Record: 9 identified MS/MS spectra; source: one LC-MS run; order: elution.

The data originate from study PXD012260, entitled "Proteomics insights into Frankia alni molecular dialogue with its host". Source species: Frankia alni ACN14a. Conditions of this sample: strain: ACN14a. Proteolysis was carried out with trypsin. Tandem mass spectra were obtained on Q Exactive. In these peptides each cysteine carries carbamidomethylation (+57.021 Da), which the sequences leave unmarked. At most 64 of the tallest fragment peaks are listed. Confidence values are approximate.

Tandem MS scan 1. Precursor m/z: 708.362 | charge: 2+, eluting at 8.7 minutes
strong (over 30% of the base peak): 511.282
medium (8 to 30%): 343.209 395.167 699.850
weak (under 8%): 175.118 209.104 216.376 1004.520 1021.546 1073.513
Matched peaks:
175.118,y1
209.104,b2
343.209,y3
395.167,b4
511.282,y9^2
699.850,prec-NH3^2
1004.520,y9-NH3
1021.546,y9
1073.513,b10
Candidate sequences: {"HAADPQRPAEPAR": "90%"}
From protein: Molecular chaperone GrpE (Heat shock protein) (FRAAL5894, Q0RDF0)

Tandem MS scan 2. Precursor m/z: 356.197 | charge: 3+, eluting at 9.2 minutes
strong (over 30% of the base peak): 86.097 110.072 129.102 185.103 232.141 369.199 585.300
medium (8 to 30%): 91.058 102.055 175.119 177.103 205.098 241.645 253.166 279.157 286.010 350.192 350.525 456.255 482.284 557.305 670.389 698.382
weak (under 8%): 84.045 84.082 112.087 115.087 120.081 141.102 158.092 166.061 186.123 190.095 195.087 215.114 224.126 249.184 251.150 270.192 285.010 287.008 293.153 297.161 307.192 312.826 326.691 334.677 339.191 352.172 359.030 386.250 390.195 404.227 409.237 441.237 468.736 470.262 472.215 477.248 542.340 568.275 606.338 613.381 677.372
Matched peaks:
84.045,immonium E-H2O
86.097,immonium L/I
102.055,immonium E
110.072,immonium H
112.087,immonium R-NH3
158.092,y1-NH3
175.119,y1
185.103,y3^2
195.087,int(HG)
215.114,y2-NH3
232.141,y2
241.645,y4^2
251.150,int(LH)
253.166,b2-NH3
270.192,b2
293.153,b5^2
297.161,y5-H2O^2
334.677,y6^2
350.192,prec-H2O^3
350.525,prec-NH3^3
352.172,y3-NH3
369.199,y3
390.195,y7-H2O^2
456.255,b4
468.736,y8-NH3^2
472.215,int(REGE)
477.248,y8^2
482.284,y4
557.305,a5
568.275,b5-NH3
585.300,b5
670.389,a6
698.382,b6
Candidate sequences: {"LREGELHGR": "99%"}
From protein: Glycosyl transferase (FRAAL1901, Q0RPI0)

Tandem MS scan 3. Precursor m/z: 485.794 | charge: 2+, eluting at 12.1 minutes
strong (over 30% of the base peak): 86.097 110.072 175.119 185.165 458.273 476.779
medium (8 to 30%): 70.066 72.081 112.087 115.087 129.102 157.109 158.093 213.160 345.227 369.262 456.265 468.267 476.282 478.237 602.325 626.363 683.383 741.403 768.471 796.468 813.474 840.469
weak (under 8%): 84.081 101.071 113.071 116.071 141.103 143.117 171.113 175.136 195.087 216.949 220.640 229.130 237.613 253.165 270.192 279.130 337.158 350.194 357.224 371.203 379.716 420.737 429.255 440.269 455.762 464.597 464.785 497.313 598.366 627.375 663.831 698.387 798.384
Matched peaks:
72.081,immonium V
86.097,immonium L/I
101.071,immonium Q
112.087,immonium R-NH3
143.117,int(GL-CO)
157.109,y1-H2O
158.093,y1-NH3
171.113,int(GL)
175.119,y1
185.165,a2
213.160,b2
270.192,y2-H2O
345.227,y3
369.262,b3
371.203,y6-NH3^2
379.716,y6^2
420.737,y7-NH3^2
429.255,y7^2
598.366,a5
602.325,y5
626.363,b5
683.383,b6
741.403,y6-NH3
768.471,a7
796.468,b7
840.469,y7-NH3
Candidate sequences: {"IVRQEGLR": "99%"}
From protein: Glutamate synthase, large subunit (gltB, Q0RFY3)

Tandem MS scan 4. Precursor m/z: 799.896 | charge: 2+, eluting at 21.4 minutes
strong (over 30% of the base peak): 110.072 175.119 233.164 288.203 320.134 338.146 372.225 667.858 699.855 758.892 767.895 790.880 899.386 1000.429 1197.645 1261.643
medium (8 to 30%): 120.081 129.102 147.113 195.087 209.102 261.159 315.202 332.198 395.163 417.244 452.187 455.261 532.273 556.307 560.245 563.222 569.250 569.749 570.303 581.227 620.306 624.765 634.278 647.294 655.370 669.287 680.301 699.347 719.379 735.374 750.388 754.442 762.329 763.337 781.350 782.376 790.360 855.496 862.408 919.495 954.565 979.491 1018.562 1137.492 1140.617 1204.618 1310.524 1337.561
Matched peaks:
110.072,immonium H
129.102,y1-H2O
147.113,y1
195.087,int(HG)
209.102,int(AH)
315.202,y3
320.134,b3-H2O
338.146,b3
372.225,y4
395.163,b4
452.187,b5
455.261,y5-CH4SO
556.307,y6-CH4SO
563.222,b6-H2O
581.227,b6
620.306,y6
667.858,y14-CH4SO^2
680.301,b7
699.855,y14^2
719.379,y7
735.374,y15^2
754.442,y8-CH4SO
763.337,b8-H2O
767.895,prec-CH4SO^2
781.350,b8
790.880,prec-H2O^2
855.496,y9-CH4SO
862.408,b9-H2O
919.495,y9
954.565,y10-CH4SO
979.491,b10
1018.562,y10
1197.645,y13-CH4SO
1204.618,y12
1261.643,y13
Candidate sequences: {"EAHGGEVTVVTM[Oxidation]GPAK": "99%"}
From protein: Electron transfer flavoprotein subunit beta (fixA, Q0RDG6)

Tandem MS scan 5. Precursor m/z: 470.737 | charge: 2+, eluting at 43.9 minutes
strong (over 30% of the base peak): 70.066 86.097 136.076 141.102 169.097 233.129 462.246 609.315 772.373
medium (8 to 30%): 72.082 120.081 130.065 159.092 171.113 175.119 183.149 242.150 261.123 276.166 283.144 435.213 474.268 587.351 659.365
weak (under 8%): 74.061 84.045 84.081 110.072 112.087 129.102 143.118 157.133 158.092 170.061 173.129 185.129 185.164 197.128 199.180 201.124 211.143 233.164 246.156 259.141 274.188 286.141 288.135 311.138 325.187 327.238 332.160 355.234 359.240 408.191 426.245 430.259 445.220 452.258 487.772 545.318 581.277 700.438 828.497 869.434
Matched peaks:
70.066,immonium P
74.061,immonium T
112.087,immonium R-NH3
120.081,immonium F
136.076,immonium Y
141.102,a2
158.092,y1-NH3
159.092,immonium W
169.097,b2
175.119,y1
233.129,int(PY-CO)
259.141,y2-NH3
261.123,int(PY)
276.166,y2
283.144,int(YF-CO)
288.135,int(WT)
311.138,int(YF)
332.160,b3
408.191,int(PYF)
445.220,y3-NH3
462.246,y3
609.315,y4
772.373,y5
869.434,y6
Candidate sequences: {"APYFWTR": "99%"}
From protein: Glycosyl transferase (FRAAL1237, Q0RRC2)
Probable co-eluting peptide: LGALLAEVR, charge 2, m/z 471.29; its peaks: b2 171.113, b3 242.150, y2 274.188, b4 355.234, y4 474.268, y5 587.351, y6 700.438, y8 828.497

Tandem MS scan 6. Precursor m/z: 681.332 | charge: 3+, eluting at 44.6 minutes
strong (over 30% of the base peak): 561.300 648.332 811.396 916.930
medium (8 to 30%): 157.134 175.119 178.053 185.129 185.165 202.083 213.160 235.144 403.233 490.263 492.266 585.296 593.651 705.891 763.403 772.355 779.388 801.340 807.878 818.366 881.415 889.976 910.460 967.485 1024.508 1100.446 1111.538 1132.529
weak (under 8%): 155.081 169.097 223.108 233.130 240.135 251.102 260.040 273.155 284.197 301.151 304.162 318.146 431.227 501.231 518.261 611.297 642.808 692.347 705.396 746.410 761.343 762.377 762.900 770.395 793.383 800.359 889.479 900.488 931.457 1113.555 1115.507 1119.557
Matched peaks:
157.134,a2
175.119,y1
185.129,b2
202.083,int(SGG)
223.108,int(YS-CO)
251.102,int(YS)
301.151,int(SGGV)
304.162,y2
318.146,int(PYG)
403.233,y3
431.227,int(PYGL)
490.263,y4
501.231,b5
518.261,int(PYGLS)
561.300,y5
648.332,y6
761.343,b7
762.377,y15-H2O^2
793.383,y7-H2O
800.359,b8-H2O
801.340,b8-NH3
811.396,y7
818.366,b8
910.460,y8
931.457,b9
967.485,y9
1024.508,y10
1111.538,y11
1115.507,b12-NH3
1132.529,b12
Candidate sequences: {"IANDSPYGLSGGVYSASVER": "99%"}
From protein: Aldehyde dehydrogenase (FRAAL3552, Q0RJW5)

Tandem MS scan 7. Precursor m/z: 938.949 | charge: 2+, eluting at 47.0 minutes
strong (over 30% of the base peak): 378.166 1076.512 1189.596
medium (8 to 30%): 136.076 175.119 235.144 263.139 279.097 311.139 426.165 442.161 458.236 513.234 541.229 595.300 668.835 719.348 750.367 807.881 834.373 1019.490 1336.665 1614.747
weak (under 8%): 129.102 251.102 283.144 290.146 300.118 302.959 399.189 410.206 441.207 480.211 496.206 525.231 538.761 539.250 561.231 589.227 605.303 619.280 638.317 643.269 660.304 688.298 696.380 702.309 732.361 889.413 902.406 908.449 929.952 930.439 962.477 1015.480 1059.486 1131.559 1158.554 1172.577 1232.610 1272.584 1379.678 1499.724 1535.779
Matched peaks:
136.076,immonium Y
175.119,y1
235.144,a2
251.102,int(YD-CO)
263.139,b2
279.097,int(YD)
283.144,int(YF-CO)
290.146,y2
311.139,int(YF)
378.166,b3
426.165,int(DYF)
441.207,y4-NH3
442.161,int(YDY)
458.236,y4
513.234,a4
538.761,y10^2
539.250,int(DYFL)
541.229,b4
589.227,int(YDYF)
595.300,y11^2
605.303,y5
660.304,a5
668.835,y12^2
688.298,b5
719.348,y6
750.367,y13^2
807.881,y14^2
834.373,y7
889.413,y15^2
930.439,prec-NH3^2
962.477,y8
1019.490,y9
1059.486,y10-NH3
1076.512,y10
1158.554,b10
1172.577,y11-NH3
1189.596,y11
1272.584,b11
1336.665,y12
1499.724,y13
1614.747,y14
Candidate sequences: {"VYDYFLGGKDNFPADR": "99%"}
From protein: Methyltransferase (FRAAL4035, Q0RIJ1)

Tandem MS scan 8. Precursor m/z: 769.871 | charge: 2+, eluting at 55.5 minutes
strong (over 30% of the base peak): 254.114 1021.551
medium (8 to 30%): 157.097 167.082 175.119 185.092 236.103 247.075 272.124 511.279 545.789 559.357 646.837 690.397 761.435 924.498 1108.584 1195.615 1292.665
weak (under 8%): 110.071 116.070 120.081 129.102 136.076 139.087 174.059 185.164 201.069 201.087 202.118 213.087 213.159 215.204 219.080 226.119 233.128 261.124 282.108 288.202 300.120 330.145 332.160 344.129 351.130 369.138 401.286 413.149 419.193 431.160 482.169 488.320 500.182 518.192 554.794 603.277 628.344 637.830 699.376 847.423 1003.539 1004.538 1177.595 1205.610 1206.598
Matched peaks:
136.076,immonium Y
157.097,int(PS-CO)
167.082,int(PS-H2O)
175.119,y1
185.092,int(PS)
213.087,int(DP)
219.080,a2
233.128,int(PY-CO)
247.075,b2
254.114,int(PSS-H2O)
261.124,int(PY)
272.124,int(PSS)
282.108,int(DPS-H2O)
288.202,y2
300.120,int(DPS)
332.160,int(PYA)
344.129,b3
401.286,y3
413.149,b4-H2O
419.193,int(SPYA)
431.160,b4
488.320,y4
500.182,b5-H2O
511.279,y9^2
518.192,b5
545.789,y10-H2O^2
554.794,y10^2
559.357,y5
603.277,int(PSSPYA)
637.830,y12-H2O^2
646.837,y12^2
690.397,y6
761.435,y7
924.498,y8
1003.539,y9-H2O
1021.551,y9
1108.584,y10
1177.595,y11-H2O
1195.615,y11
1292.665,y12
Candidate sequences: {"MDPSSPYAMASLLR": "99%"}
From protein: Phosphoglucomutase (pgm, Q0RPE8)

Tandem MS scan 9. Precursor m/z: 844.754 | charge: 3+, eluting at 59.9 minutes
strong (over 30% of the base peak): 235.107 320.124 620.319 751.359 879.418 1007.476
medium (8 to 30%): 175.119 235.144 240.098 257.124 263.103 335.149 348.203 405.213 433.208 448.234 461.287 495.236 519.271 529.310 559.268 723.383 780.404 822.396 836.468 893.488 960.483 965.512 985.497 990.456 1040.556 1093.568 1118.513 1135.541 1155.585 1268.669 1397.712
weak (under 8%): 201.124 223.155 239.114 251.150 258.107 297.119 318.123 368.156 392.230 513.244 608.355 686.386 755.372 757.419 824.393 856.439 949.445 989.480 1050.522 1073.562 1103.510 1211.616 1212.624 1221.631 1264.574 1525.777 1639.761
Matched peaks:
175.119,y1
223.155,int(LH-CO)
235.107,a2
240.098,int(EQ-H2O)
251.150,int(LH)
257.124,int(QQ)
258.107,int(EQ)
263.103,b2
318.123,y2-NH3
320.124,b3
335.149,y2
348.203,int(PLH)
405.213,a4
433.208,b4
448.234,y3
461.287,int(IPLH)
495.236,y9-H2O^2
513.244,int(HIFD)
519.271,y4
559.268,y10-H2O^2
608.355,int(PLHIF)
620.319,y5
723.383,int(PLHIFD)
751.359,y6
780.404,b7
822.396,y7
879.418,y8
893.488,b8
990.456,y9-NH3
1007.476,y9
1040.556,b9
1050.522,y18^2
1118.513,y10-NH3
1135.541,y10
1155.585,b10
1264.574,y11
1268.669,b11
1397.712,b12
1525.777,b13
1639.761,y14
Candidate sequences: {"DFGIPLHIFDIEQQGAMTAICR": "99%"}
From protein: Uridylate kinase (pyrH, Q0RBL9)